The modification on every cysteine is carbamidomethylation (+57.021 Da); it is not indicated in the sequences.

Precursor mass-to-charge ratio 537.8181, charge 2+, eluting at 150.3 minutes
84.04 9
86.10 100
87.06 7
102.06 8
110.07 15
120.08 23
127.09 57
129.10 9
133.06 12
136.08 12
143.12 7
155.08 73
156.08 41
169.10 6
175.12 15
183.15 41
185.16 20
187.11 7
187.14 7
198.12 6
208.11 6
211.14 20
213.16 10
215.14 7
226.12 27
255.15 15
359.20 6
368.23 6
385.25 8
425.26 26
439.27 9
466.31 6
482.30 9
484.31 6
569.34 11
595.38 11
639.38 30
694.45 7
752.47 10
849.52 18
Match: GPAPLSLALVH, 0.99
Modifications: none
Error: -1.6 ppm
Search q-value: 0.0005
Measured neutral mass: 1073.622 Da
Peak assignments:
84.04 9 ?
86.10 100 imm. L/I
87.06 7 ?
102.06 8 ?
110.07 15 imm. H
120.08 23 ?
127.09 57 a2
129.10 9 ?
133.06 12 ?
136.08 12 ?
143.12 7 ?
155.08 73 b2
156.08 41 y1
169.10 6 internal PA
175.12 15 ?
183.15 41 internal PL-CO
185.16 20 internal LV-CO
187.11 7 ?
187.14 7 ?
198.12 6 a3
208.11 6 b3-H2O
211.14 20 internal PL
213.16 10 internal LV
215.14 7 ?
226.12 27 b3
255.15 15 y2
359.20 6 ?
368.23 6 y3
385.25 8 internal LSLA
425.26 26 y8^2
439.27 9 y4
466.31 6 ?
482.30 9 internal PLSLA
484.31 6 ?
569.34 11 ?
595.38 11 internal PLSLAL
639.38 30 y6
694.45 7 ?
752.47 10 y7
849.52 18 y8

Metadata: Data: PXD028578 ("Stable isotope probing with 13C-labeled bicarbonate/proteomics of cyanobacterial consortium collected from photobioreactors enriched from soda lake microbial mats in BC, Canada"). Derived from Phormidium sp. OSCR. Sample conditions: material: cell pellet; treatment: 13C-bicarbonate (2% 13C); setting: stirred photobioreactor, 16:8 h light:dark. Proteins were cut into peptides with trypsin. Acquisition details: instrument Q Exactive, fragmentation HCD.